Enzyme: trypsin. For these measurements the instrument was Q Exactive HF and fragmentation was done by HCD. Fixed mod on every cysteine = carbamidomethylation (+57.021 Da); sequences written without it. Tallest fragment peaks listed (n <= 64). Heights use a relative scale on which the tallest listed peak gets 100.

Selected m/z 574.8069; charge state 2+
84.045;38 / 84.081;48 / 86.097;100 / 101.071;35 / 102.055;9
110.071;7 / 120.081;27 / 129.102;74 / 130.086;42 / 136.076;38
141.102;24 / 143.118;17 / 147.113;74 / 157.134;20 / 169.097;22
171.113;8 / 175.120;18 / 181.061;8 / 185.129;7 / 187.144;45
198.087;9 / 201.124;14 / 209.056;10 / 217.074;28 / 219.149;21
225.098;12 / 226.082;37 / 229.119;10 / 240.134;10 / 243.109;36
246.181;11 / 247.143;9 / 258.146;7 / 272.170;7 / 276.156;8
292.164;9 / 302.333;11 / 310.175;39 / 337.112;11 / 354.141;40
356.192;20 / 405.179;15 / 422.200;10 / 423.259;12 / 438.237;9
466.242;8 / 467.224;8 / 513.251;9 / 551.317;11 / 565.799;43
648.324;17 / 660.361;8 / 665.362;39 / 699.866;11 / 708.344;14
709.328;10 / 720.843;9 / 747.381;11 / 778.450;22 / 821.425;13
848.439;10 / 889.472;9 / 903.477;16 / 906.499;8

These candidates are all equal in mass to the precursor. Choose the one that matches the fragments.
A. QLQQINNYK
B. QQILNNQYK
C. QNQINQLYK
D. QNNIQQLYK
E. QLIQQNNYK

C
Matched b and y fragment ions: 2 for A, 3 for B, 8 for C, 6 for D and 2 for E.

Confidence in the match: 0.99
What each peak is: 84.045 Imm-Q-NH3, 84.081 Imm-K-NH3, 86.097 Imm-L/I, 101.071 a(1), 129.102 y(1)-H2O, 130.086 y(1)-NH3, 136.076 Imm-Y, 147.113 y(1), 225.098 b(2)-H2O, 226.082 b(2)-NH3, 243.109 b(2), 292.164 y(2)-H2O, 310.175 y(2), 354.141 b(3)-NH3, 356.192 int(NQI), 423.259 y(3), 466.242 b(4)-H2O, 467.224 b(4)-NH3, 551.317 y(4), 565.799 prec-H2O++, 665.362 y(5), 708.344 b(6)-H2O, 709.328 b(6)-NH3, 778.450 y(6), 821.425 b(7)-H2O, 889.472 y(7)-NH3, 906.499 y(7)